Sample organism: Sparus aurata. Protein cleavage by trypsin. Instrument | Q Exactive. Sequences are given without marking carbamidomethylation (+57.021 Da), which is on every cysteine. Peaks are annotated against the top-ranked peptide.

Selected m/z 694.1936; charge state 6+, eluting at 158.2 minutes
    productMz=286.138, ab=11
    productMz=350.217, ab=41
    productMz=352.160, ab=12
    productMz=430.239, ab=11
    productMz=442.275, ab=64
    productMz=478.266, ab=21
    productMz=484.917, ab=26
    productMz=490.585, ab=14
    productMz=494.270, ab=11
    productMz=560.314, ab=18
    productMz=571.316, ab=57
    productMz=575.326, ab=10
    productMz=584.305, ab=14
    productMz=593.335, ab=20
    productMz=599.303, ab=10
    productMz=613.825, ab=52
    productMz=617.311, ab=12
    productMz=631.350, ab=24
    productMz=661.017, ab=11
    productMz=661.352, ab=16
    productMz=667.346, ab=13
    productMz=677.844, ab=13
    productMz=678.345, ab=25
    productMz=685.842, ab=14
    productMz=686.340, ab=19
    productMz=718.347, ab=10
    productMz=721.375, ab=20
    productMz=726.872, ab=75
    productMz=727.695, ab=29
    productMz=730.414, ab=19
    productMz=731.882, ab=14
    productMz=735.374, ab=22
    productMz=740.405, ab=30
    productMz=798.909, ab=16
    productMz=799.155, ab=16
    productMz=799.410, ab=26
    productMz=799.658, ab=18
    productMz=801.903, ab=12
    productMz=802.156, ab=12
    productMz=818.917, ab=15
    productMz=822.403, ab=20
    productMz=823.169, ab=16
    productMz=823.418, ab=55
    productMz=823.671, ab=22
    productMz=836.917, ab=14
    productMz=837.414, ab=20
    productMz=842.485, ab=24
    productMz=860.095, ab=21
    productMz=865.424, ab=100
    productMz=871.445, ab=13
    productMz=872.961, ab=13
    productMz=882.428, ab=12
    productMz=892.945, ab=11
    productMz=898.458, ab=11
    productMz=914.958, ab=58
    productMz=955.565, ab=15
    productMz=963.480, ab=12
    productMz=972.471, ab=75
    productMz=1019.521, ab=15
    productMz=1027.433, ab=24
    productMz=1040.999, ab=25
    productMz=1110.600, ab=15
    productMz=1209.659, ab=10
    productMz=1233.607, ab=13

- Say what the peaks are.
  y4: 442.275
y5 +E: 571.316
y6 +D: 686.340
y8^2 +RI: 478.266
y11^2 +GVD: 613.825
y12^2 +E: 678.345
y13^2 +P: 726.872
y13^3: 484.917
y15^2 +GY: 836.917
y16^2 +G: 865.424
y17^2 +V: 914.958
y18^2 +D: 972.471
y19^2 +H: 1040.999
y23^3: 822.403
y24^3 +L: 860.095
b3 +VHL: 350.217
b5 +GS: 494.270
b6 +V: 593.335
b7 +F: 740.405
b8 +M: 871.445
b14^2: 735.374
b14^3: 490.585
b19^3: 661.017
b6-H2O: 575.326
GID internal: 286.138
DVH internal: 352.160
PHGLGH internal: 599.303
b19^3 isotope: 661.352
y15^2 isotope: 837.414

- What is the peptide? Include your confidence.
  VHLGSVFMPHGLGHLLGIDVHDVGGYPEGVDRIDEPGLR
Assignment confidence: confident
Not ruled out: none

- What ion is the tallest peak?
  The signal at m/z 865.424 is annotated y16^2: the last 16 residues (GGYPEGVDRIDEPGLR), charge 2+.